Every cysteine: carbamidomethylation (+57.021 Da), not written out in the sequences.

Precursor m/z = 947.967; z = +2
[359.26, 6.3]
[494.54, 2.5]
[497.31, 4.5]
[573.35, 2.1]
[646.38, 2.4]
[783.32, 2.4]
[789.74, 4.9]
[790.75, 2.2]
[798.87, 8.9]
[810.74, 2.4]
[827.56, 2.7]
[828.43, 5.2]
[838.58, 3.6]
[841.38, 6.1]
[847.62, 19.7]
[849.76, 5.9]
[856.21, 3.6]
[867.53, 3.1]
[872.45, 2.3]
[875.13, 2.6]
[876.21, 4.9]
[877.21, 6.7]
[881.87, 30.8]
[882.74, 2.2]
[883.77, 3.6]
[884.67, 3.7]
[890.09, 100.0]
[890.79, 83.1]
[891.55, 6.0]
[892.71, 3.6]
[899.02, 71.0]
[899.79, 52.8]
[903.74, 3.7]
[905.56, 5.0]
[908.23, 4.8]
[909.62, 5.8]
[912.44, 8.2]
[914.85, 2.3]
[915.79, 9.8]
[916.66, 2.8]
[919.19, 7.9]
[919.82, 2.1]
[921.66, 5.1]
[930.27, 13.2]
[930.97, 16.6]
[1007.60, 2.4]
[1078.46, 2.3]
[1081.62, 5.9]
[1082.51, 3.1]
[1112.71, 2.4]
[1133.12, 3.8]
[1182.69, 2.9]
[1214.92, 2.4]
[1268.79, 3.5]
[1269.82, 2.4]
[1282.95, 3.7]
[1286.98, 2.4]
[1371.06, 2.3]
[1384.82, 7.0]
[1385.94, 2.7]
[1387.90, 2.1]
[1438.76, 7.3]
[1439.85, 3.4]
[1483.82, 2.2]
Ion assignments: 359.26 [y3]; 1081.62 [y9]; 1384.82 [y12]; 1483.82 [y13]; 847.62 [y15^2]; 890.79 [y16^2]; 1282.95 [b12]; 1112.71 [y10-H3PO4]; 909.62 [b9-H2O]; 1438.76 [b14-H3PO4]; 798.87 [y14^2 or y15-H3PO4^2]; 899.02 [p-H3PO4^2]; 1082.51 [y9 M+1]; 1439.85 [b14-H3PO4 M+1]
ID: NSPIVSSEINKLSS[Phospho]PSR, tentative; NSPIVSS[Phospho]EINKLSSPSR, doubtful; NSPIVS[Phospho]SEINKLSSPSR, doubtful; NSPIVSSEINKLS[Phospho]SPSR, doubtful
Precursor neutral mass: 1893.919 Da

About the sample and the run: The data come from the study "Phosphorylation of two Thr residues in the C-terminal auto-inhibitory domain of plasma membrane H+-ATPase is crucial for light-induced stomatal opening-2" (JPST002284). Source organism: Arabidopsis thaliana. Sample conditions: material: guard cell protoplasts; extract: phosphopeptide enrichment (HAMMOC titania). The protease used was trypsin. Instrument for these spectra: LTQ Orbitrap. MS2 resolution: low (0.5 m/z tolerance).